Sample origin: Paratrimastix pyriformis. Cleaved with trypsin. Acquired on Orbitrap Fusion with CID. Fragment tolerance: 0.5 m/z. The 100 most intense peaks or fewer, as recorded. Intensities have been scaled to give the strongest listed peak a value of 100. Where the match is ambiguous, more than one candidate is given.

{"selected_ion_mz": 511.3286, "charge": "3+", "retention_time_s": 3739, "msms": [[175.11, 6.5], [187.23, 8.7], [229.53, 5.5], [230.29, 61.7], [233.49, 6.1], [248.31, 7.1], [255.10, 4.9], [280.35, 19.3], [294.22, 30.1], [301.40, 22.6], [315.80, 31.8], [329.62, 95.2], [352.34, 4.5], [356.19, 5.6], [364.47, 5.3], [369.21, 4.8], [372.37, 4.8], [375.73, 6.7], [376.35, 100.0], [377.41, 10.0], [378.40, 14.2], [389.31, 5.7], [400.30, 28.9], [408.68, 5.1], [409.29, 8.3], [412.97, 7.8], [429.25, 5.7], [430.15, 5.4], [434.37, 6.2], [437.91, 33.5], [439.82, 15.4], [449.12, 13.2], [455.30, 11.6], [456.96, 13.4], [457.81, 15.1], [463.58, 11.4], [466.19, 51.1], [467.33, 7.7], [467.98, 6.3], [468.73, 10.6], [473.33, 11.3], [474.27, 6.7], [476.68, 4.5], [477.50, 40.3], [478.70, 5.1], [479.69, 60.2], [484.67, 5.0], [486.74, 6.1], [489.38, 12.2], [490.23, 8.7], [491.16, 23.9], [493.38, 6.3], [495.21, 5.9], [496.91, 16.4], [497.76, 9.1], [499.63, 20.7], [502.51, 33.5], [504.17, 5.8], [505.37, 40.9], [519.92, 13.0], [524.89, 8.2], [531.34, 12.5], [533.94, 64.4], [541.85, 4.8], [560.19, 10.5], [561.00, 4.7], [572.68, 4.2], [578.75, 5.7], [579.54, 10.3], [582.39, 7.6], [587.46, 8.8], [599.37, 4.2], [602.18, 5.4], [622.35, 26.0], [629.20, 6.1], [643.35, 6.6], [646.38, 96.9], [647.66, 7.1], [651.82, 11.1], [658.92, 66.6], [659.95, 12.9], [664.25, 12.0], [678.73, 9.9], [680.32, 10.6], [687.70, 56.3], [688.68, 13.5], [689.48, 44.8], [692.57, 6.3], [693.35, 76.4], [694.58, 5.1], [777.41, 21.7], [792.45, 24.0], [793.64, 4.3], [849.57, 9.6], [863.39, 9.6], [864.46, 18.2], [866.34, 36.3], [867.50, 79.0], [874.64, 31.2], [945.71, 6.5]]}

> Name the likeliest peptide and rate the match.
[TMT6plex]-K[TMT6plex]APPTLPPPR
Probability correct: 0.99

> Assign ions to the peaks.
m/z 533.94: b6 2+
m/z 466.19: y4
m/z 505.37: prec-H2O 3+
m/z 477.50: b5 2+
m/z 437.91: y8 2+
m/z 874.64: y8
m/z 294.22: b1 2+
m/z 777.41: y7
m/z 378.40: b3 2+
m/z 473.33: y9 2+
m/z 579.54: y5
m/z 587.46: b1
m/z 467.33: y4 M+1
m/z 175.11: y1
m/z 945.71: y9
m/z 389.31: y7 2+
m/z 369.21: y3
m/z 352.34: y3-NH3

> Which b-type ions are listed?
b1, b3, b5 and b6.